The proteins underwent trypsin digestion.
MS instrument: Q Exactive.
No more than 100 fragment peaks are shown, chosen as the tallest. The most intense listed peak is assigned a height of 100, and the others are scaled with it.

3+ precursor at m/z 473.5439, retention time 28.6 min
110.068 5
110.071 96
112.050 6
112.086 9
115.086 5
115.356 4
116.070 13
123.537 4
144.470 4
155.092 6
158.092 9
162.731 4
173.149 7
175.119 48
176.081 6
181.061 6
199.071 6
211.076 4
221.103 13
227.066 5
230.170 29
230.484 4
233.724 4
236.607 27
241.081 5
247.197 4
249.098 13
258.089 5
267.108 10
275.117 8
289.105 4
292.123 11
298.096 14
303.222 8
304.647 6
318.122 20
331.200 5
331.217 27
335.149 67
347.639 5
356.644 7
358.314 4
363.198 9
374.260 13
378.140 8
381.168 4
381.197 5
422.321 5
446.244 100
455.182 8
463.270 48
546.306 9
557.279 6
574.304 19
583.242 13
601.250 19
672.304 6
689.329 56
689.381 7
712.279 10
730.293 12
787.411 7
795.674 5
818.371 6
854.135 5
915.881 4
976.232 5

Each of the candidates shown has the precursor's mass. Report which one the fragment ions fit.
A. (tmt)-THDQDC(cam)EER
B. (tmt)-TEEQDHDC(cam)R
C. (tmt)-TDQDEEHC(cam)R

Option: C; peptide: (tmt)-TDQDEEHC(cam)R. Looking at matched b and y ions, we get 2 for A, 3 for B and 10 for C.

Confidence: 0.99
Peak identities: 175.119 y1; 335.149 y2; 236.607 y3^2; 601.250 y4; 730.293 y5; 331.217 b1; 446.244 b2; 574.304 b3; 689.329 b4; 818.371 b5; 158.092 y1-17; 318.122 y2-17; 455.182 y3-17; 583.242 y4-18; 292.123 y4-18^2; 712.279 y5-18; 356.644 y5-18^2; 557.279 b3-17; 672.304 b4-17; 303.222 a1; 546.306 a3; 249.098 int EH-18; 267.108 int EH; 298.096 int HC(cam); 110.071 immonium H; 112.086 immonium R-17; 230.170 whole tag